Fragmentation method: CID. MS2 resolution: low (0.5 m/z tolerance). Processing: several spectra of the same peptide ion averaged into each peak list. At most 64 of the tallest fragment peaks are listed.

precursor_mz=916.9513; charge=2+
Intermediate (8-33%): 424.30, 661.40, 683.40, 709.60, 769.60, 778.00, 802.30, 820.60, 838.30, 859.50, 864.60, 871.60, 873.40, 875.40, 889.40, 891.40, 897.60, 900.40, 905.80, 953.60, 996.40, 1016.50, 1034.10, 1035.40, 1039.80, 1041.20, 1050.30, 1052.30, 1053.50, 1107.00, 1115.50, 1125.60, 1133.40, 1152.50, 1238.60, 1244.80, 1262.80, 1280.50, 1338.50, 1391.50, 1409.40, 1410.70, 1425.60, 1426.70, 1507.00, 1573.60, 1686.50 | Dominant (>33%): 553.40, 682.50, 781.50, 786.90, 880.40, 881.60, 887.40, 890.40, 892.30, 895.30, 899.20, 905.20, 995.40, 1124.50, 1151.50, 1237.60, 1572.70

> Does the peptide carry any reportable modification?
None to report.

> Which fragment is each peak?
424.30 y3 +YNK; 553.40 y4 +E; 682.50 y5 +E; 781.50 y6 +V; 880.40 y7 +V; 995.40 y8 +D; 1124.50 y9 +E; 1237.60 y10 +L; 1338.50 y11 +T; 1425.60 y12 +S; 1572.70 y13 +F; 786.90 y13 2+; 709.60 b6; 838.30 b7 +E; 953.60 b8 +D; 1052.30 b9 +V; 1151.50 b10 +V; 1280.50 b11 +E; 1391.50 b12-H2O; 683.40 y5 isotope; 996.40 y8 isotope; 1053.50 b9 isotope; 1125.60 y9 isotope; 1152.50 b10 isotope; 1238.60 y10 isotope; 1426.70 y12 isotope; 1573.60 y13 isotope

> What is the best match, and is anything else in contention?
1. FIFSTLEDVVEEYNK | very high, 99%